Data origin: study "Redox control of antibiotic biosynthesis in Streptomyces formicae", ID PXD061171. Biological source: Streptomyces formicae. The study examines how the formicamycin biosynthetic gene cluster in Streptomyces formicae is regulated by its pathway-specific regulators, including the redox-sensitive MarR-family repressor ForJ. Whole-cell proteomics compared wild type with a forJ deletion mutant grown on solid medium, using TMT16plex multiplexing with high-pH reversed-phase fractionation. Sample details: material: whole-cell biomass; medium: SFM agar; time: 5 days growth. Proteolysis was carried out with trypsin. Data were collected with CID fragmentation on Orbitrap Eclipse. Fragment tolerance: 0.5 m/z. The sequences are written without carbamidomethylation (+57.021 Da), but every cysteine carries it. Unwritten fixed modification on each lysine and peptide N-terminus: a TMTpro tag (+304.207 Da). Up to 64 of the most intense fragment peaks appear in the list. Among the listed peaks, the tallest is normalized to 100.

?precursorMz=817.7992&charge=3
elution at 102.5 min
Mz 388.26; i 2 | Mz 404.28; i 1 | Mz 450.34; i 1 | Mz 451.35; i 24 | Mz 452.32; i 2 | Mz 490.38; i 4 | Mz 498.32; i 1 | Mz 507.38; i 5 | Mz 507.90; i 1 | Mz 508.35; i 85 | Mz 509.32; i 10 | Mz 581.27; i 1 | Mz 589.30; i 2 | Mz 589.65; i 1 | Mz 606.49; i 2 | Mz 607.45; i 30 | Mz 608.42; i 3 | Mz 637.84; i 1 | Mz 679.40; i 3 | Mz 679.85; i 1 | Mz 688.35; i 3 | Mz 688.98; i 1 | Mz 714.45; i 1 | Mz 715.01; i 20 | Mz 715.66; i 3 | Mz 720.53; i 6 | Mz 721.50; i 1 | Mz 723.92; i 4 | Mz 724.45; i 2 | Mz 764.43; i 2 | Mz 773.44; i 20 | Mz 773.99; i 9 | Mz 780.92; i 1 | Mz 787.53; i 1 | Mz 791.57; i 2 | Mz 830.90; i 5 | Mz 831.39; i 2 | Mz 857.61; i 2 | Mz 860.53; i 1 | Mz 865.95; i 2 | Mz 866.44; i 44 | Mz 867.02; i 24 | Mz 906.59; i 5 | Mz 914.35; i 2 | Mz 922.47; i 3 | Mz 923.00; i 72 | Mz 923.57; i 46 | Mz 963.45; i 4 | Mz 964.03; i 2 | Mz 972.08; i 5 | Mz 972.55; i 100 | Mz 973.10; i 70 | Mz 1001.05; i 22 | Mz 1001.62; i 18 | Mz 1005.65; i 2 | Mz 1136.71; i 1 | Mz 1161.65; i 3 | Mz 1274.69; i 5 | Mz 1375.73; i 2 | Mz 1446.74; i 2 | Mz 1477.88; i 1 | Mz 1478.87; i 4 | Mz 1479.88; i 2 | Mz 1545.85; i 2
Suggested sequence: VELDVDGELTAVDALVGK 99%
Modifications: only the fixed ones
Chemical formula: C96[13C]14H185N21[15N]4O36
Calculated monoisotopic mass: 2450.3765 Da
Intensity explained: 68%
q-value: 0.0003
Source protein: Aminopeptidase N (KY5_2782, A0A291Q7N3)
Location: 514-531
Taxon: Streptomyces formicae
Observed mass: 2450.376 Da
Fragment ions: 972.55 b16 2+, 508.35 y2, 923.00 b15 2+, 866.44 b14 2+, 607.45 y3, 451.35 y1, 1001.05 b17 2+, 715.01 b11-H2O 2+, 773.44 b12 2+, 509.32 y2 iso1, 720.53 y4, 830.90 b13 2+, 1274.69 b9, 906.59 y6, 723.92 b11 2+, 490.38 y2-H2O, 1161.65 b8, 608.42 y3 iso1, 688.35 b10 2+, 679.40 b10-H2O 2+, 452.32 y1 iso1, 791.57 y5, 1446.74 b11, 1545.85 b12, 1375.73 b10, 721.50 y4 iso1, 860.53 b5, 404.28 b1